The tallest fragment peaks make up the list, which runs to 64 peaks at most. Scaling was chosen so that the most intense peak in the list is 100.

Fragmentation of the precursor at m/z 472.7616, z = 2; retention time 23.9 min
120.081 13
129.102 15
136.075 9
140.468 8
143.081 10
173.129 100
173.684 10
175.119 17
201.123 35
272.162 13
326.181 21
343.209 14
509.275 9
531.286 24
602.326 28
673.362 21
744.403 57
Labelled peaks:
- y1, 175.119
- y3, 343.209
- y5, 531.286
- y7, 673.362
- y8, 744.403
- b2, 201.123
- b3, 272.162
- b7, 602.326
- y3-NH3, 326.181
- a2, 173.129
- int(AA), 143.081
Leading candidate: SIAAASTPAR
Estimated confidence: confident
Modifications: none
Molecular formula: C39H69N13O14
Precursor mass error: -0.0 ppm
Share of listed intensity explained: 84%
Cleavages seen: 5 of 9
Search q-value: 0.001
Termini: one end was not made by the enzyme

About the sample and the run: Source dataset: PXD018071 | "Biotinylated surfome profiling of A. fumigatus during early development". Sample species: Aspergillus fumigatus CEA10. Cleaved with trypsin. The experiment used Q Exactive HF as its mass spectrometer.